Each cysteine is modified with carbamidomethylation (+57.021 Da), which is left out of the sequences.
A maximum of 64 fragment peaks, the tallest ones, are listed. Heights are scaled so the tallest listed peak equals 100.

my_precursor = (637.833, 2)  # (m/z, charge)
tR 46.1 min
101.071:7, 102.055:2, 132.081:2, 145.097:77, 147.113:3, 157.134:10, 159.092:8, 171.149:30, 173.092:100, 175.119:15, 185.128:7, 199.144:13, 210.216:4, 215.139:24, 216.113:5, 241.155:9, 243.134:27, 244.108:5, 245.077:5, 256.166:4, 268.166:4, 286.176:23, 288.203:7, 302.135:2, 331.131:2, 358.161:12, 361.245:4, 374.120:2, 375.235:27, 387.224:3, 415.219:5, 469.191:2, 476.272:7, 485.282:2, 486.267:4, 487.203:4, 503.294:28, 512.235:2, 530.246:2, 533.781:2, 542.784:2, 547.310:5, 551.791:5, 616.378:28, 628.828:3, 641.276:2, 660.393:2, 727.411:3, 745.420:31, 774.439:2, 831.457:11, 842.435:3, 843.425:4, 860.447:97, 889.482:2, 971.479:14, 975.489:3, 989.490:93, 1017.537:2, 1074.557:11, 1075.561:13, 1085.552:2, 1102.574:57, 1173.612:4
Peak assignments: [(101.07, "Imm-Q"), (102.06, "Imm-E"), (145.10, "a2"), (157.13, "int(AL-CO)"), (173.09, "b2"), (175.12, "y1"), (185.13, "int(AL)"), (215.14, "int(LE-CO)"), (243.13, "int(LE)"), (245.08, "int(ED)"), (268.17, "b3-H2O"), (286.18, "b3"), (288.20, "y2"), (358.16, "int(LED)"), (374.12, "int(EDE)"), (375.24, "y3"), (387.22, "a4"), (415.22, "b4"), (485.28, "y4-H2O"), (486.27, "y4-NH3"), (487.20, "int(LEDE)"), (503.29, "y4"), (512.24, "b5-H2O"), (530.25, "b5"), (542.78, "y9-H2O 2+"), (551.79, "y9 2+"), (616.38, "y5"), (628.83, "precursor-H2O 2+"), (641.28, "b6-H2O"), (727.41, "y6-H2O"), (745.42, "y6"), (842.44, "y7-H2O"), (843.43, "y7-NH3"), (860.45, "y7"), (971.48, "y8-H2O"), (989.49, "y8"), (1085.55, "y9-NH3"), (1102.57, "y9"), (1173.61, "y10")]
Match: TALEDELQSLR, probability 99%
Share of listed intensity explained: 83%; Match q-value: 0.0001; Protein match: Sll1665 protein (sll1665, P72805)

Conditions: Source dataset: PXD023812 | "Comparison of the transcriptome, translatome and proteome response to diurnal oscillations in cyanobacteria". Species of origin: Synechocystis sp. PCC 6803 substr. GT-I. Sample details: strain: PCC 6803 substrain GT-I; material: cells; medium: BG-11; setting: turbidostat photobioreactor, artificial day-night light regime, 7% CO2. Digestion enzyme: trypsin. Mass spectrometer Q Exactive HF, fragmentation HCD.